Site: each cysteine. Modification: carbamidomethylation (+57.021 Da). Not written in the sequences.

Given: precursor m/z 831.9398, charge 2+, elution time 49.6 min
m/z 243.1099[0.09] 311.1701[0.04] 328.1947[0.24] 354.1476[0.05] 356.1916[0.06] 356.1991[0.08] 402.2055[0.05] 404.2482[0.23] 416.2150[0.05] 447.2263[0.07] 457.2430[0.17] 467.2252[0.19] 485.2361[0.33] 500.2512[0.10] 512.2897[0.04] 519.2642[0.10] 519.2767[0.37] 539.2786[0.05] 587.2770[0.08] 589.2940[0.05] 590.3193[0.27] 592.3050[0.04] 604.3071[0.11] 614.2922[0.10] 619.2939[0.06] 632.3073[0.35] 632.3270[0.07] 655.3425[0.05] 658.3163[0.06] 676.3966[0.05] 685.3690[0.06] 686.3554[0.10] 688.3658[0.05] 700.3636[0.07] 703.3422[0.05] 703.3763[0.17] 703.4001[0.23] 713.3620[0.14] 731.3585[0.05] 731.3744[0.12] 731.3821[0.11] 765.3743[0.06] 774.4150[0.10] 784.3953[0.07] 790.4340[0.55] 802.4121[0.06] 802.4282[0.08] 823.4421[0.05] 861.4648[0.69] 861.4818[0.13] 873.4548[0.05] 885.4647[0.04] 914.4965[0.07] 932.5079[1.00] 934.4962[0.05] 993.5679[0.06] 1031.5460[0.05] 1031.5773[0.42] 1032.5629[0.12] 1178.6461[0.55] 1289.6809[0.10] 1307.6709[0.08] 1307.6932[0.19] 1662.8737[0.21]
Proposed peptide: GGAGLQ(deam)FVAASIAN(deam)SGLK (very high)
PTMs: deamidation on Q6 and deamidation on N14
Calculated monoisotopic mass: 1661.8625 Da
Share of listed intensity explained: 74%
Bonds covered: 11 of 17
Measured neutral mass: 1661.865 Da
Order taken from the database: G1-G4, S15-K18
Annotation: [(932.51, "y10"), (861.46, "y9"), (1178.65, "y12"), (790.43, "y8"), (1031.58, "y11"), (519.28, "y5"), (632.31, "b7"), (485.24, "b6"), (590.32, "y6"), (703.40, "y7"), (404.25, "y4"), (1662.87, "parent"), (1307.69, "y13"), (467.23, "b6-H2O"), (703.38, "a8"), (457.24, "a6"), (713.36, "b8-H2O"), (731.37, "b8"), (604.31, "a7"), (614.29, "b7-H2O"), (774.42, "a9"), (1289.68, "y13-H2O"), (243.11, "b4"), (784.40, "b9-H2O"), (914.50, "y10-H2O"), (447.23, "internal GLQ(deam)F"), (802.41, "b9"), (356.19, "b5"), (873.45, "b10")]

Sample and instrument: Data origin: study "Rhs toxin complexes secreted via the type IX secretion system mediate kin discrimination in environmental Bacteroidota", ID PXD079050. Taxon: Chryseobacterium nematophagum. The study asks how Rhs toxin complexes (RtnA, RtnB, RtnC) of Chryseobacterium nematophagum are secreted and whether secretion depends on the type IX secretion system. Culture supernatant proteins (secretomes) from wild type and a T9SS mutant were compared by label-free proteomics, three replicates each. enzyme=trypsin. The experiment used timsTOF HT as its mass spectrometer.